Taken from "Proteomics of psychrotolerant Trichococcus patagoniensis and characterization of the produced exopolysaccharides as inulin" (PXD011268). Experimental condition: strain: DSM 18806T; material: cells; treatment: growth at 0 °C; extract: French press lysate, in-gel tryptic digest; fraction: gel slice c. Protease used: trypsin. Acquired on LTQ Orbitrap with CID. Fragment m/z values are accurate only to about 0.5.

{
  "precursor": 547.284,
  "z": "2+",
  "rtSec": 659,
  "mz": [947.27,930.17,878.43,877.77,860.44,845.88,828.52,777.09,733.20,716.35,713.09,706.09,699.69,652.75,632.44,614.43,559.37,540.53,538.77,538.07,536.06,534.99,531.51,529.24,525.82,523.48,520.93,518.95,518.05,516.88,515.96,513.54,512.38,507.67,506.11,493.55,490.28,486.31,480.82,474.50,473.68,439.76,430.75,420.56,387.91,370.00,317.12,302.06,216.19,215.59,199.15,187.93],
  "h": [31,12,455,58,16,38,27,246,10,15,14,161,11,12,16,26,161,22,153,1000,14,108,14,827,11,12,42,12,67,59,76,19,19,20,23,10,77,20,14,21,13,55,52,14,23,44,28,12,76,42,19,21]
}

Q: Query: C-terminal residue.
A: K (lysine).

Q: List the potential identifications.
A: NTTAM[Oxidation]PTITK, 99%

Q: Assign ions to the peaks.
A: a2+ (187.93), b2+ (216.19), b3+ (317.12), b4-H2O+ (370.00), b4+ (387.91), y8++ (439.76), y9++ (490.28), b5-NH3+ (518.05), b5-NH3+ isotope (518.95), b5+ (534.99), b5+ isotope (536.06), parent-H2O++ (538.07), y5+ (559.37), y6+ (706.09), y7+ (777.09), y8+ (878.43), b9+ (947.27)

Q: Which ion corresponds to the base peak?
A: m/z 538.07 is parent-H2O++: the whole peptide after loss of water.